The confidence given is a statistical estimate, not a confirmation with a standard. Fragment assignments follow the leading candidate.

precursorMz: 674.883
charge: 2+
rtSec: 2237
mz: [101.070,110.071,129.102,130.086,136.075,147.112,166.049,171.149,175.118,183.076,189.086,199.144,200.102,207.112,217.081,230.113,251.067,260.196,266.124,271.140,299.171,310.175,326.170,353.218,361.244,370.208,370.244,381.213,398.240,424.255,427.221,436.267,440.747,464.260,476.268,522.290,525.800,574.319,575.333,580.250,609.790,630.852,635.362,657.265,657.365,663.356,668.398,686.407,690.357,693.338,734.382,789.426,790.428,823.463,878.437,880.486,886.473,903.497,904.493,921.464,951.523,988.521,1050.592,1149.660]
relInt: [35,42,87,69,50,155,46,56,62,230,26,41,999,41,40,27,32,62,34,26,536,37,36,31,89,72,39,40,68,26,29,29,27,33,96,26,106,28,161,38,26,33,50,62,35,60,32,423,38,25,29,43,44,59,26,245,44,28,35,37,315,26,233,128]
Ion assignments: y1 +K at 147.11, y2 +I at 260.20, y3 +T at 361.24, y4 +D at 476.27, y6 +PL at 686.41, y7 +H at 823.46, y8 +G at 880.49, y8²⁺ at 440.75, y9 +A at 951.52, y10 +V at 1050.59, y10²⁺ at 525.80, y11 +V at 1149.66, y11²⁺ at 575.33, b2 +AQ at 200.10, b3 +V at 299.17, b4 +V at 398.24, b7 +AGH at 663.36, b10 +PLD at 988.52, y1-H2O at 129.10, y1-NH3 at 130.09, y6-H2O at 668.40, y12-NH3²⁺ at 630.85, b2-NH3 at 183.08, b4-NH3 at 381.21, a4 at 370.24, a7 at 635.36, VV-CO internal at 171.15, DT-CO internal at 189.09, VV internal at 199.14, DT internal at 217.08, AGH internal at 266.12, PLD internal at 326.17, PLDT internal at 427.22, immonium Q at 101.07, immonium H at 110.07
Top candidate: AQVVAGHPLDTIK 0.99
Modified residues: none
Calculated mass: 1347.7510 Da
Bonds covered: 10 of 12
Neutral mass: 1347.751 Da
Cleavage: one end was not made by the enzyme
Order taken from the database: A1-Q2, P8-L9

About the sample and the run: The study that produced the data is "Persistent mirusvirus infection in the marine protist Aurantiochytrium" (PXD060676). Sample details: organism: Aurantiochytrium limacinum; strain: ATCC MYA-1381. Digestion enzyme: trypsin. Data were collected with HCD fragmentation on Orbitrap Fusion Lumos.